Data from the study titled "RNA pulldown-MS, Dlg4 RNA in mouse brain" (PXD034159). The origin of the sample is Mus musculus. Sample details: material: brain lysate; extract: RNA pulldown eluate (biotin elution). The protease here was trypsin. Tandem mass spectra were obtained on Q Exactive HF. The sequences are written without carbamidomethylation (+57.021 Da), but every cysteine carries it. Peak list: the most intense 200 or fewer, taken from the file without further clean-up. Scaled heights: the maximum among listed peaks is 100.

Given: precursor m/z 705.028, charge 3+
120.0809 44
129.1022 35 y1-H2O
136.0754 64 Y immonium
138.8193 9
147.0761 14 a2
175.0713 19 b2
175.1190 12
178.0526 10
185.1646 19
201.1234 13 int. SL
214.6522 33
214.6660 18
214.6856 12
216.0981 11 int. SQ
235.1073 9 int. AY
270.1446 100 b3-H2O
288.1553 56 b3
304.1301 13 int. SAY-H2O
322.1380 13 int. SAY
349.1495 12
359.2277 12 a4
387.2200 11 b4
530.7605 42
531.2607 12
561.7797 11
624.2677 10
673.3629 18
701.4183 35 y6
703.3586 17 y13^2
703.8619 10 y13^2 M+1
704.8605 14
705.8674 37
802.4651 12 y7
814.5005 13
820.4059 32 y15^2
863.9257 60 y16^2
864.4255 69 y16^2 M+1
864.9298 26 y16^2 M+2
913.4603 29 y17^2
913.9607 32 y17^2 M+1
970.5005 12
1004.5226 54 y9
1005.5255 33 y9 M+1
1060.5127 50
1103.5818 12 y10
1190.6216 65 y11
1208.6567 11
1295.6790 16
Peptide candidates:
1) SSLVSAYSQSVSDTPESIKK (prob. 0.99)
PTMs: none
Bonds covered: 10 of 19
Protein match: Double zinc ribbon and ankyrin repeat-containing protein 1 (Dzank1, Q8C008)
Measured neutral mass: 2112.062 Da